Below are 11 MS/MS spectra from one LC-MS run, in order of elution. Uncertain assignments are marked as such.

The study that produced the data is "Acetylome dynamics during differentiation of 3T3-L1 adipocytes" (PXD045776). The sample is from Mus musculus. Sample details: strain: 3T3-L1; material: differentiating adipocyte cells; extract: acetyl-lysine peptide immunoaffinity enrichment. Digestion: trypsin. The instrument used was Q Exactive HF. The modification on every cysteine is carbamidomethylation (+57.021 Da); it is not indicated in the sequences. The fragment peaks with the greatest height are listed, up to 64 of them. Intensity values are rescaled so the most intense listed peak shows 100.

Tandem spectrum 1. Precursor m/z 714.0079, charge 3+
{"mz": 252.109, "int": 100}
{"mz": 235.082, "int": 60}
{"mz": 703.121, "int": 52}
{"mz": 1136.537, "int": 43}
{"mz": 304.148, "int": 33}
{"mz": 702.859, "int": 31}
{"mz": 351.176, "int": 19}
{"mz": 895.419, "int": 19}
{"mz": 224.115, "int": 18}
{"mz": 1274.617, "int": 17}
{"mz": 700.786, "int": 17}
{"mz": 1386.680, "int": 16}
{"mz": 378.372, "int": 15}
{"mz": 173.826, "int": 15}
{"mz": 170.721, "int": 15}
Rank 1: NHVAGQM(ox)LHGGGSK(prop)FNSGNR (confidence 0.30)
Matched peaks:
{"mz": 252.109, "int": 100} [b2]
{"mz": 235.082, "int": 60} [b2-NH3]
{"mz": 703.121, "int": 52} [n/a]
{"mz": 1136.537, "int": 43} [y11]
{"mz": 304.148, "int": 33} [b6 2+]
{"mz": 702.859, "int": 31} [n/a]
{"mz": 351.176, "int": 19} [b3]
{"mz": 895.419, "int": 19} [y17 2+]
{"mz": 224.115, "int": 18} [a2]
{"mz": 1274.617, "int": 17} [n/a]
{"mz": 700.786, "int": 17} [n/a]
{"mz": 1386.680, "int": 16} [y13]
{"mz": 378.372, "int": 15} [n/a]
{"mz": 173.826, "int": 15} [n/a]
{"mz": 170.721, "int": 15} [n/a]

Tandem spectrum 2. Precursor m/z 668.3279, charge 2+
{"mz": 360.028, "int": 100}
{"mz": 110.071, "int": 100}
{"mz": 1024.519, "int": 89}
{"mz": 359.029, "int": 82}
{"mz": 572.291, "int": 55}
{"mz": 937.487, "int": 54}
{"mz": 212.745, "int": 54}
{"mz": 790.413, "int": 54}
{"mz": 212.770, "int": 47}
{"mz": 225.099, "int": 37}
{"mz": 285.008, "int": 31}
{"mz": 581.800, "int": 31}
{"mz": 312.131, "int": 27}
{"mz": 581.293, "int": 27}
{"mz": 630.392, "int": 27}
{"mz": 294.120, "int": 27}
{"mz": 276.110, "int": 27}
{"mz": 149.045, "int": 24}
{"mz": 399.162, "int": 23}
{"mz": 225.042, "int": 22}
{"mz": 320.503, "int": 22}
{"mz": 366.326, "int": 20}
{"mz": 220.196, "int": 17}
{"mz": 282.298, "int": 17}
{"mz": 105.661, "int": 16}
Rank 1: SSHSFCSVVK(ac)R (confidence 0.99)
Matched intensity: 54% | Bonds covered: 5 of 10 | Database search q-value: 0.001 | Specificity: one end was not made by the enzyme | Order not fixed by the main ion series: S7-R11
Matched peaks:
{"mz": 360.028, "int": 100} [n/a]
{"mz": 110.071, "int": 100} [imm(H)]
{"mz": 1024.519, "int": 89} [y8]
{"mz": 359.029, "int": 82} [n/a]
{"mz": 572.291, "int": 55} [y9-H2O 2+]
{"mz": 937.487, "int": 54} [y7]
{"mz": 212.745, "int": 54} [n/a]
{"mz": 790.413, "int": 54} [y6]
{"mz": 212.770, "int": 47} [n/a]
{"mz": 225.099, "int": 37} [int SH]
{"mz": 285.008, "int": 31} [n/a]
{"mz": 581.800, "int": 31} [y9 2+ M+1]
{"mz": 312.131, "int": 27} [b3]
{"mz": 581.293, "int": 27} [y9 2+]
{"mz": 630.392, "int": 27} [y5]
{"mz": 294.120, "int": 27} [b3-H2O]
{"mz": 276.110, "int": 27} [n/a]
{"mz": 149.045, "int": 24} [n/a]
{"mz": 399.162, "int": 23} [b4]
{"mz": 225.042, "int": 22} [n/a]
{"mz": 320.503, "int": 22} [n/a]
{"mz": 366.326, "int": 20} [n/a]
{"mz": 220.196, "int": 17} [n/a]
{"mz": 282.298, "int": 17} [n/a]
{"mz": 105.661, "int": 16} [n/a]

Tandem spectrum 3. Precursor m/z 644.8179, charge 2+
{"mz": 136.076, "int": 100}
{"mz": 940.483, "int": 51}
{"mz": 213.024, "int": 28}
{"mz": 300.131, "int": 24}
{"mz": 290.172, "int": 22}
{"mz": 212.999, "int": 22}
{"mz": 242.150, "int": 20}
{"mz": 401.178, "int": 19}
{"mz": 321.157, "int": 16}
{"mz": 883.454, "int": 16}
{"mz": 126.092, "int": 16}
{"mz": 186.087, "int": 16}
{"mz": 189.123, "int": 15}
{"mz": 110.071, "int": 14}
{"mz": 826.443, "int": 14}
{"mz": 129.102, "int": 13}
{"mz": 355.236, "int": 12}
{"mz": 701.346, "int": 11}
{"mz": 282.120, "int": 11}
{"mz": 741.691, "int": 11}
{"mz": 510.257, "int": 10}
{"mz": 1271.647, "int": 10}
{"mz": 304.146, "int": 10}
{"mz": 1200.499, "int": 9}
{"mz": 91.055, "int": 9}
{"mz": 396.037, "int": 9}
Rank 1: GGAYGGGAK(prop)LTHSG (confidence 0.40)
Matched peaks:
{"mz": 136.076, "int": 100} [imm(Y)]
{"mz": 940.483, "int": 51} [y10]
{"mz": 213.024, "int": 28} [n/a]
{"mz": 300.131, "int": 24} [y3]
{"mz": 290.172, "int": 22} [n/a]
{"mz": 212.999, "int": 22} [n/a]
{"mz": 242.150, "int": 20} [n/a]
{"mz": 401.178, "int": 19} [y4]
{"mz": 321.157, "int": 16} [n/a]
{"mz": 883.454, "int": 16} [n/a]
{"mz": 126.092, "int": 16} [n/a]
{"mz": 186.087, "int": 16} [b3]
{"mz": 189.123, "int": 15} [n/a]
{"mz": 110.071, "int": 14} [imm(H)]
{"mz": 826.443, "int": 14} [y8]
{"mz": 129.102, "int": 13} [n/a]
{"mz": 355.236, "int": 12} [n/a]
{"mz": 701.346, "int": 11} [n/a]
{"mz": 282.120, "int": 11} [y3-H2O]
{"mz": 741.691, "int": 11} [n/a]
{"mz": 510.257, "int": 10} [n/a]
{"mz": 1271.647, "int": 10} [n/a]
{"mz": 304.146, "int": 10} [n/a]
{"mz": 1200.499, "int": 9} [n/a]
{"mz": 91.055, "int": 9} [n/a]
{"mz": 396.037, "int": 9} [n/a]

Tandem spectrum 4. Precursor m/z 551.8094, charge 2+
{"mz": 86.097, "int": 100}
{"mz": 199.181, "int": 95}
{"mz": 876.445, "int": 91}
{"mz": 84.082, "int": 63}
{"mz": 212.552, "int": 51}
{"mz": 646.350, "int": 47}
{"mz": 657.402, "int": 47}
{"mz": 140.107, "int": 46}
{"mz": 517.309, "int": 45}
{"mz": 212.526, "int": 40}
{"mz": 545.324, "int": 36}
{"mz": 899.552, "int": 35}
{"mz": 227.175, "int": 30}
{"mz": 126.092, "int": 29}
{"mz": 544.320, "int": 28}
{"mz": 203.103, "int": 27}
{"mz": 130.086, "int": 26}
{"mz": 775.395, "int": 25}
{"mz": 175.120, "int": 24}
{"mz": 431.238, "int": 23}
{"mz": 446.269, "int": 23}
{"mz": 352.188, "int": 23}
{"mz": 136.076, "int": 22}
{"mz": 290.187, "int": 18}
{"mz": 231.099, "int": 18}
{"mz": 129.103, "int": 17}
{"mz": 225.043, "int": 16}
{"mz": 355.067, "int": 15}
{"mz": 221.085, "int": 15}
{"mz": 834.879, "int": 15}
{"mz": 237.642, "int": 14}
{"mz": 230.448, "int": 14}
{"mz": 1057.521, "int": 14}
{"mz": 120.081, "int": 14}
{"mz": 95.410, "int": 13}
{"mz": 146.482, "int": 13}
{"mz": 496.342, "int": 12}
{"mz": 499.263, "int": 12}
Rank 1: LITEEASK(prop)R (confidence 0.90)
Matched intensity: 44% | Bonds covered: 6 of 8 | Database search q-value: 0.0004 | Order not fixed by the main ion series: S7-K8
Matched peaks:
{"mz": 86.097, "int": 100} [imm(L/I)]
{"mz": 199.181, "int": 95} [a2]
{"mz": 876.445, "int": 91} [y7]
{"mz": 84.082, "int": 63} [n/a]
{"mz": 212.552, "int": 51} [n/a]
{"mz": 646.350, "int": 47} [y5]
{"mz": 657.402, "int": 47} [n/a]
{"mz": 140.107, "int": 46} [n/a]
{"mz": 517.309, "int": 45} [y4]
{"mz": 212.526, "int": 40} [n/a]
{"mz": 545.324, "int": 36} [n/a]
{"mz": 899.552, "int": 35} [n/a]
{"mz": 227.175, "int": 30} [b2]
{"mz": 126.092, "int": 29} [n/a]
{"mz": 544.320, "int": 28} [n/a]
{"mz": 203.103, "int": 27} [int TE-CO]
{"mz": 130.086, "int": 26} [n/a]
{"mz": 775.395, "int": 25} [y6]
{"mz": 175.120, "int": 24} [y1]
{"mz": 431.238, "int": 23} [n/a]
{"mz": 446.269, "int": 23} [y3]
{"mz": 352.188, "int": 23} [n/a]
{"mz": 136.076, "int": 22} [n/a]
{"mz": 290.187, "int": 18} [n/a]
{"mz": 231.099, "int": 18} [int TE]
{"mz": 129.103, "int": 17} [n/a]
{"mz": 225.043, "int": 16} [n/a]
{"mz": 355.067, "int": 15} [n/a]
{"mz": 221.085, "int": 15} [n/a]
{"mz": 834.879, "int": 15} [n/a]
{"mz": 237.642, "int": 14} [n/a]
{"mz": 230.448, "int": 14} [n/a]
{"mz": 1057.521, "int": 14} [n/a]
{"mz": 120.081, "int": 14} [n/a]
{"mz": 95.410, "int": 13} [n/a]
{"mz": 146.482, "int": 13} [n/a]
{"mz": 496.342, "int": 12} [n/a]
{"mz": 499.263, "int": 12} [n/a]

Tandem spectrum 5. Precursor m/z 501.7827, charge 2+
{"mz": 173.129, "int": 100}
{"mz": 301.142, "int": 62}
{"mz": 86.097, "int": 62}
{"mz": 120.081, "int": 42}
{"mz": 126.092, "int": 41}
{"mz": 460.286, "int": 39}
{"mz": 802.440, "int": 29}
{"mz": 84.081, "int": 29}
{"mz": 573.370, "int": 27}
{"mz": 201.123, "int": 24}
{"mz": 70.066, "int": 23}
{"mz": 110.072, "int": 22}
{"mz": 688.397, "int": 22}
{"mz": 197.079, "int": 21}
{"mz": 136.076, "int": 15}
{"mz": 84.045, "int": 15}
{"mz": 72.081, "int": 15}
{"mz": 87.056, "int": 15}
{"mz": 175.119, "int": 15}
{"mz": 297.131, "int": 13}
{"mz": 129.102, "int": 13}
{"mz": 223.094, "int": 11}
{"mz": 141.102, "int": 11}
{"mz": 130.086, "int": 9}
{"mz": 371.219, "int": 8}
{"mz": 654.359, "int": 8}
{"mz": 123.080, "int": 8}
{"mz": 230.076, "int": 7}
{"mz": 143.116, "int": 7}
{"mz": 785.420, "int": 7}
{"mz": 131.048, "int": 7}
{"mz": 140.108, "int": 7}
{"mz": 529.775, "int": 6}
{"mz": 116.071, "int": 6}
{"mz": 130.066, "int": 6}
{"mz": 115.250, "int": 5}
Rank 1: SLNDITK(prop)R (confidence 0.90)
Matched intensity: 46% | Bonds covered: 5 of 7 | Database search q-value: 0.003 | Order not fixed by the main ion series: S1-L2, T6-K7
Matched peaks:
{"mz": 173.129, "int": 100} [a2]
{"mz": 301.142, "int": 62} [n/a]
{"mz": 86.097, "int": 62} [imm(L/I)]
{"mz": 120.081, "int": 42} [n/a]
{"mz": 126.092, "int": 41} [n/a]
{"mz": 460.286, "int": 39} [y3]
{"mz": 802.440, "int": 29} [y6]
{"mz": 84.081, "int": 29} [n/a]
{"mz": 573.370, "int": 27} [y4]
{"mz": 201.123, "int": 24} [b2]
{"mz": 70.066, "int": 23} [n/a]
{"mz": 110.072, "int": 22} [n/a]
{"mz": 688.397, "int": 22} [y5]
{"mz": 197.079, "int": 21} [n/a]
{"mz": 136.076, "int": 15} [n/a]
{"mz": 84.045, "int": 15} [n/a]
{"mz": 72.081, "int": 15} [n/a]
{"mz": 87.056, "int": 15} [imm(N)]
{"mz": 175.119, "int": 15} [y1]
{"mz": 297.131, "int": 13} [n/a]
{"mz": 129.102, "int": 13} [n/a]
{"mz": 223.094, "int": 11} [n/a]
{"mz": 141.102, "int": 11} [n/a]
{"mz": 130.086, "int": 9} [n/a]
{"mz": 371.219, "int": 8} [n/a]
{"mz": 654.359, "int": 8} [n/a]
{"mz": 123.080, "int": 8} [n/a]
{"mz": 230.076, "int": 7} [int ND]
{"mz": 143.116, "int": 7} [n/a]
{"mz": 785.420, "int": 7} [y6-NH3]
{"mz": 131.048, "int": 7} [n/a]
{"mz": 140.108, "int": 7} [n/a]
{"mz": 529.775, "int": 6} [n/a]
{"mz": 116.071, "int": 6} [n/a]
{"mz": 130.066, "int": 6} [n/a]
{"mz": 115.250, "int": 5} [n/a]

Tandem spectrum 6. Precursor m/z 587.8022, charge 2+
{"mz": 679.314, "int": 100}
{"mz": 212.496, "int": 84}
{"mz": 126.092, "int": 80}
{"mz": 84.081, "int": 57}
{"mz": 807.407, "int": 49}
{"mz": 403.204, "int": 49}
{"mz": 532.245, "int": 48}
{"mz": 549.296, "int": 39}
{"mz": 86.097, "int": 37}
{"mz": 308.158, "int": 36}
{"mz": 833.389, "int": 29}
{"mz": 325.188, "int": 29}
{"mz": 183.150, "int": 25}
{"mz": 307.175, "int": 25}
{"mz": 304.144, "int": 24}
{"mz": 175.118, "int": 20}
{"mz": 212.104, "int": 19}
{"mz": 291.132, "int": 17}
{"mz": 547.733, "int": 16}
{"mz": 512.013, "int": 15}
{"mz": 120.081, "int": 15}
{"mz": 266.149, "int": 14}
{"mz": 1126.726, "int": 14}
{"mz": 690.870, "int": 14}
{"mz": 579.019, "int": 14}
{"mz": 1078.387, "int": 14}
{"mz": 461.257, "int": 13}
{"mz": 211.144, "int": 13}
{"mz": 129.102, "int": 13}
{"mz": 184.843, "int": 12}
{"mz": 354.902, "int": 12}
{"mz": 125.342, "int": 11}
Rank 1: NPIK(ac)FEGGNR via the M+1 peak (confidence 0.90)
Matched intensity: 48% | Bonds covered: 6 of 9 | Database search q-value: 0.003 | Order not fixed by the main ion series: N1-P2, G7-N9
Matched peaks:
{"mz": 679.314, "int": 100} [y6]
{"mz": 212.496, "int": 84} [n/a]
{"mz": 126.092, "int": 80} [imm(K(ac)-NH3)]
{"mz": 84.081, "int": 57} [n/a]
{"mz": 807.407, "int": 49} [n/a]
{"mz": 403.204, "int": 49} [y4]
{"mz": 532.245, "int": 48} [y5]
{"mz": 549.296, "int": 39} [n/a]
{"mz": 86.097, "int": 37} [imm(L/I)]
{"mz": 308.158, "int": 36} [b3-NH3]
{"mz": 833.389, "int": 29} [n/a]
{"mz": 325.188, "int": 29} [b3]
{"mz": 183.150, "int": 25} [n/a]
{"mz": 307.175, "int": 25} [b3-H2O]
{"mz": 304.144, "int": 24} [n/a]
{"mz": 175.118, "int": 20} [y1]
{"mz": 212.104, "int": 19} [b2]
{"mz": 291.132, "int": 17} [n/a]
{"mz": 547.733, "int": 16} [n/a]
{"mz": 512.013, "int": 15} [n/a]
{"mz": 120.081, "int": 15} [imm(F)]
{"mz": 266.149, "int": 14} [n/a]
{"mz": 1126.726, "int": 14} [n/a]
{"mz": 690.870, "int": 14} [n/a]
{"mz": 579.019, "int": 14} [n/a]
{"mz": 1078.387, "int": 14} [n/a]
{"mz": 461.257, "int": 13} [n/a]
{"mz": 211.144, "int": 13} [n/a]
{"mz": 129.102, "int": 13} [n/a]
{"mz": 184.843, "int": 12} [n/a]
{"mz": 354.902, "int": 12} [n/a]
{"mz": 125.342, "int": 11} [n/a]

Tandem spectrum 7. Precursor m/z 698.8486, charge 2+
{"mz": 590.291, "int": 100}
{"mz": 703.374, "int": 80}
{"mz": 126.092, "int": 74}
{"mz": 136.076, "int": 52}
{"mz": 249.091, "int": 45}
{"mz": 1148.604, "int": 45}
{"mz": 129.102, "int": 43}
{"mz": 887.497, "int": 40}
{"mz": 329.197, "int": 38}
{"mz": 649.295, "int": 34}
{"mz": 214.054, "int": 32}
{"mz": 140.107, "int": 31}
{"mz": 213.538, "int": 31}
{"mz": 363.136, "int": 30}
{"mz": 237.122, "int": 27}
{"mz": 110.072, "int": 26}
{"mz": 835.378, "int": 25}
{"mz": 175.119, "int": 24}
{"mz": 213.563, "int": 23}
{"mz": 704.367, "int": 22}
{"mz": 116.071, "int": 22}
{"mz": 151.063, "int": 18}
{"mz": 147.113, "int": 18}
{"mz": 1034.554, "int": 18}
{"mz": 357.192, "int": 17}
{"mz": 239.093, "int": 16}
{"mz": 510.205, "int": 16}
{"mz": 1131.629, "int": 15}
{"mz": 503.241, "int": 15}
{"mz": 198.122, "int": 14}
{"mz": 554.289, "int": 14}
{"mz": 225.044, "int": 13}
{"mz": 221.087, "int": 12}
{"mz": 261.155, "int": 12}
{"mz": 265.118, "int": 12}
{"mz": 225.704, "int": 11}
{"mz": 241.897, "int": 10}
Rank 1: TM(ox)NFK(prop)IGGATER (confidence 0.90)
Matched intensity: 37% | Bonds covered: 6 of 11 | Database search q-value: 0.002 | Specificity: one end was not made by the enzyme | Order not fixed by the main ion series: T1-M2, G7-E11
Matched peaks:
{"mz": 590.291, "int": 100} [y6]
{"mz": 703.374, "int": 80} [y7]
{"mz": 126.092, "int": 74} [n/a]
{"mz": 136.076, "int": 52} [n/a]
{"mz": 249.091, "int": 45} [b2]
{"mz": 1148.604, "int": 45} [y10]
{"mz": 129.102, "int": 43} [n/a]
{"mz": 887.497, "int": 40} [y8]
{"mz": 329.197, "int": 38} [n/a]
{"mz": 649.295, "int": 34} [n/a]
{"mz": 214.054, "int": 32} [n/a]
{"mz": 140.107, "int": 31} [n/a]
{"mz": 213.538, "int": 31} [n/a]
{"mz": 363.136, "int": 30} [b3]
{"mz": 237.122, "int": 27} [n/a]
{"mz": 110.072, "int": 26} [n/a]
{"mz": 835.378, "int": 25} [n/a]
{"mz": 175.119, "int": 24} [y1]
{"mz": 213.563, "int": 23} [n/a]
{"mz": 704.367, "int": 22} [n/a]
{"mz": 116.071, "int": 22} [n/a]
{"mz": 151.063, "int": 18} [n/a]
{"mz": 147.113, "int": 18} [n/a]
{"mz": 1034.554, "int": 18} [y9]
{"mz": 357.192, "int": 17} [n/a]
{"mz": 239.093, "int": 16} [n/a]
{"mz": 510.205, "int": 16} [b4]
{"mz": 1131.629, "int": 15} [n/a]
{"mz": 503.241, "int": 15} [n/a]
{"mz": 198.122, "int": 14} [n/a]
{"mz": 554.289, "int": 14} [n/a]
{"mz": 225.044, "int": 13} [n/a]
{"mz": 221.087, "int": 12} [n/a]
{"mz": 261.155, "int": 12} [n/a]
{"mz": 265.118, "int": 12} [n/a]
{"mz": 225.704, "int": 11} [n/a]
{"mz": 241.897, "int": 10} [n/a]

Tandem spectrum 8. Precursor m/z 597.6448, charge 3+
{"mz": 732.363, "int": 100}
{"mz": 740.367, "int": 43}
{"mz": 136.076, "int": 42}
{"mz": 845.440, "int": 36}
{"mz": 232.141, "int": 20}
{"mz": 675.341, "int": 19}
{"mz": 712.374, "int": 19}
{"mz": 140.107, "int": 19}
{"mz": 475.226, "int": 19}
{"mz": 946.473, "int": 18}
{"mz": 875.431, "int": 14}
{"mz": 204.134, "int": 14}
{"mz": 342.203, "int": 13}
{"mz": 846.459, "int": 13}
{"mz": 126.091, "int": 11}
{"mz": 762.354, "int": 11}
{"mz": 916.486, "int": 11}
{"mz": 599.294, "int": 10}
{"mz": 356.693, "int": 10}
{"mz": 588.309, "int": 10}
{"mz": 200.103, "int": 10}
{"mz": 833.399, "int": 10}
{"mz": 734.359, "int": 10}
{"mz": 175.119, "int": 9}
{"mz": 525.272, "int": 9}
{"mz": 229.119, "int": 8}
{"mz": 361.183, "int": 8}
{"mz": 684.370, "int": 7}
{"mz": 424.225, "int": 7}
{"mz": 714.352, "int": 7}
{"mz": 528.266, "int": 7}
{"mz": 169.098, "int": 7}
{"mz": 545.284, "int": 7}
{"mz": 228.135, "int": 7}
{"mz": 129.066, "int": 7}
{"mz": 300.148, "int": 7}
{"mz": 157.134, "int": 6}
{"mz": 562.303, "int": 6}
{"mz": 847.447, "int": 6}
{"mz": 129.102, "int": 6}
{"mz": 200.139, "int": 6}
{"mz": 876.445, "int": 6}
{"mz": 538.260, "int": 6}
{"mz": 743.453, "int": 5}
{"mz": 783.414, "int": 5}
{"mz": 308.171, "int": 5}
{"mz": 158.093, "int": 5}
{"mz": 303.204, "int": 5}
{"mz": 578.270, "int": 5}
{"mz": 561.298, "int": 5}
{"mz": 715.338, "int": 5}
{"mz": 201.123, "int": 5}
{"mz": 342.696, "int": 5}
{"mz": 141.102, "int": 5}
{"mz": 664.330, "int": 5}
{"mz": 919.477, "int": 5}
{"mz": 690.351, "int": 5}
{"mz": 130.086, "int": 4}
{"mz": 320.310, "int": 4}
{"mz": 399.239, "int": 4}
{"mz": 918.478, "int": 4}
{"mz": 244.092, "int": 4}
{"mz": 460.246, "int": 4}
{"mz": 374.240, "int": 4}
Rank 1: IGHGYK(prop)YAIGSLNEGR (confidence 0.90)
Matched intensity: 55% | Bonds covered: 11 of 15 | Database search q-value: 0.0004 | Order not fixed by the main ion series: I1-H3, G4-K6
Matched peaks:
{"mz": 732.363, "int": 100} [y7]
{"mz": 740.367, "int": 43} [n/a]
{"mz": 136.076, "int": 42} [imm(Y)]
{"mz": 845.440, "int": 36} [y8]
{"mz": 232.141, "int": 20} [y2]
{"mz": 675.341, "int": 19} [y6]
{"mz": 712.374, "int": 19} [b6]
{"mz": 140.107, "int": 19} [n/a]
{"mz": 475.226, "int": 19} [y4]
{"mz": 946.473, "int": 18} [b8]
{"mz": 875.431, "int": 14} [b7]
{"mz": 204.134, "int": 14} [n/a]
{"mz": 342.203, "int": 13} [n/a]
{"mz": 846.459, "int": 13} [n/a]
{"mz": 126.091, "int": 11} [n/a]
{"mz": 762.354, "int": 11} [n/a]
{"mz": 916.486, "int": 11} [y9]
{"mz": 599.294, "int": 10} [n/a]
{"mz": 356.693, "int": 10} [b6 2+]
{"mz": 588.309, "int": 10} [y5]
{"mz": 200.103, "int": 10} [n/a]
{"mz": 833.399, "int": 10} [n/a]
{"mz": 734.359, "int": 10} [n/a]
{"mz": 175.119, "int": 9} [y1]
{"mz": 525.272, "int": 9} [n/a]
{"mz": 229.119, "int": 8} [n/a]
{"mz": 361.183, "int": 8} [y3]
{"mz": 684.370, "int": 7} [n/a]
{"mz": 424.225, "int": 7} [n/a]
{"mz": 714.352, "int": 7} [y7-H2O]
{"mz": 528.266, "int": 7} [n/a]
{"mz": 169.098, "int": 7} [n/a]
{"mz": 545.284, "int": 7} [n/a]
{"mz": 228.135, "int": 7} [int LN]
{"mz": 129.066, "int": 7} [n/a]
{"mz": 300.148, "int": 7} [n/a]
{"mz": 157.134, "int": 6} [n/a]
{"mz": 562.303, "int": 6} [n/a]
{"mz": 847.447, "int": 6} [a7]
{"mz": 129.102, "int": 6} [n/a]
{"mz": 200.139, "int": 6} [int LN-CO]
{"mz": 876.445, "int": 6} [n/a]
{"mz": 538.260, "int": 6} [n/a]
{"mz": 743.453, "int": 5} [n/a]
{"mz": 783.414, "int": 5} [n/a]
{"mz": 308.171, "int": 5} [b3]
{"mz": 158.093, "int": 5} [y1-NH3]
{"mz": 303.204, "int": 5} [n/a]
{"mz": 578.270, "int": 5} [n/a]
{"mz": 561.298, "int": 5} [n/a]
{"mz": 715.338, "int": 5} [y7-NH3]
{"mz": 201.123, "int": 5} [int SL]
{"mz": 342.696, "int": 5} [n/a]
{"mz": 141.102, "int": 5} [n/a]
{"mz": 664.330, "int": 5} [n/a]
{"mz": 919.477, "int": 5} [a8 M+1]
{"mz": 690.351, "int": 5} [n/a]
{"mz": 130.086, "int": 4} [n/a]
{"mz": 320.310, "int": 4} [n/a]
{"mz": 399.239, "int": 4} [n/a]
{"mz": 918.478, "int": 4} [a8]
{"mz": 244.092, "int": 4} [int NE]
{"mz": 460.246, "int": 4} [n/a]
{"mz": 374.240, "int": 4} [n/a]

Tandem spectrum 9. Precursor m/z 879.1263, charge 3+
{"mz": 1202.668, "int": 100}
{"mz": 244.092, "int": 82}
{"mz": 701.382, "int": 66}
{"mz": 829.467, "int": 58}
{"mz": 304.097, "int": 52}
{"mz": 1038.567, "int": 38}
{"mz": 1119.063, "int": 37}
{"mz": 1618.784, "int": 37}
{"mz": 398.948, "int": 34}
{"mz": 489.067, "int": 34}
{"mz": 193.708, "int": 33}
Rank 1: NEESLVFVQTDK(ac)PIYKPEQTVK via the M+1 peak (confidence 0.60)
Matched peaks:
{"mz": 1202.668, "int": 100} [y10]
{"mz": 244.092, "int": 82} [b2]
{"mz": 701.382, "int": 66} [y6]
{"mz": 829.467, "int": 58} [y7]
{"mz": 304.097, "int": 52} [n/a]
{"mz": 1038.567, "int": 38} [n/a]
{"mz": 1119.063, "int": 37} [n/a]
{"mz": 1618.784, "int": 37} [n/a]
{"mz": 398.948, "int": 34} [n/a]
{"mz": 489.067, "int": 34} [n/a]
{"mz": 193.708, "int": 33} [n/a]

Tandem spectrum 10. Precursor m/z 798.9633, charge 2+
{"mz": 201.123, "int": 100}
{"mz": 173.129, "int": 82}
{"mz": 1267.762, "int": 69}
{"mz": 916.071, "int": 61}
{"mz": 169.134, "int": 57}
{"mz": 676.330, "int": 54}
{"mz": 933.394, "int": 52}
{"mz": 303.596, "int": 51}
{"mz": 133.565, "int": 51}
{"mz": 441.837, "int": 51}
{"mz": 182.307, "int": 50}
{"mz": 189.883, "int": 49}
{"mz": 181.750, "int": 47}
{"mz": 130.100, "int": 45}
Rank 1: unassigned

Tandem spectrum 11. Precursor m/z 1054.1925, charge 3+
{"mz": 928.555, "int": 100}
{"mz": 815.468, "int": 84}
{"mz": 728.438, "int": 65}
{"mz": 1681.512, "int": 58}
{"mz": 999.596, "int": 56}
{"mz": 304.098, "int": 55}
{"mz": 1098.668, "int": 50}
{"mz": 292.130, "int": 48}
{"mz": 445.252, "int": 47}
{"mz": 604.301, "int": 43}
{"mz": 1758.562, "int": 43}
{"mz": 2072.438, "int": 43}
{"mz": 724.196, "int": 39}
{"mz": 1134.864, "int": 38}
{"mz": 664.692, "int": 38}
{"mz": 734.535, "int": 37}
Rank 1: YQQK(prop)YCTFNDDIQGTAAVALSGLLAAQR via the M+2 peak (confidence 0.40)
Matched peaks:
{"mz": 928.555, "int": 100} [y9]
{"mz": 815.468, "int": 84} [y8]
{"mz": 728.438, "int": 65} [y7]
{"mz": 1681.512, "int": 58} [n/a]
{"mz": 999.596, "int": 56} [y10]
{"mz": 304.098, "int": 55} [n/a]
{"mz": 1098.668, "int": 50} [y11]
{"mz": 292.130, "int": 48} [b2]
{"mz": 445.252, "int": 47} [y4]
{"mz": 604.301, "int": 43} [b4]
{"mz": 1758.562, "int": 43} [n/a]
{"mz": 2072.438, "int": 43} [n/a]
{"mz": 724.196, "int": 39} [n/a]
{"mz": 1134.864, "int": 38} [n/a]
{"mz": 664.692, "int": 38} [n/a]
{"mz": 734.535, "int": 37} [n/a]